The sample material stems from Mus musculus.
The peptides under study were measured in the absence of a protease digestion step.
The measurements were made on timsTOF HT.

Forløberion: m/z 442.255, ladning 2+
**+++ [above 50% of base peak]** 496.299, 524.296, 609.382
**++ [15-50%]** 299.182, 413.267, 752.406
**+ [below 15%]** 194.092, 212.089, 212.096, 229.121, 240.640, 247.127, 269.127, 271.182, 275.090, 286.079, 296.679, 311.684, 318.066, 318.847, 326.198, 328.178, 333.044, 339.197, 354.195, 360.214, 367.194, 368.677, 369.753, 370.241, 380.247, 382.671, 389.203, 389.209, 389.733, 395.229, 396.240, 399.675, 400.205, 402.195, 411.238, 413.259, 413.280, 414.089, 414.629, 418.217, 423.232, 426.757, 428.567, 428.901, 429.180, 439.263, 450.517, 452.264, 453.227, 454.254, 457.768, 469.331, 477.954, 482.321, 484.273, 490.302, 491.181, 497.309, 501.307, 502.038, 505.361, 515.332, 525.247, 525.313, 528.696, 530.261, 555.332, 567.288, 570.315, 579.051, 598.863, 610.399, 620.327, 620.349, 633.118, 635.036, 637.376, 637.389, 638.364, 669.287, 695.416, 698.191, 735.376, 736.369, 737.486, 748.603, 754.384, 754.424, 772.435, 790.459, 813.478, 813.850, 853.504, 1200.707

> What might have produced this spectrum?
ARAPQLDL (prob. 99%)

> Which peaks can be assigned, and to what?
y2-H2O at 229.121; y2 at 247.127; a3 at 271.182; b3 at 299.182; y3 at 360.214; b4 at 396.240; a5 at 496.299; b5 at 524.296; a6 at 609.382; b6-NH3 at 620.349; b6 at 637.376; b7-NH3 at 735.376; b7 at 752.406

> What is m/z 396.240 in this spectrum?
The peak at m/z 396.240 is b4: the first 4 residues (ARAP), charge 1+.

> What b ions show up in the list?
b3, b4, b5, b6 and b7.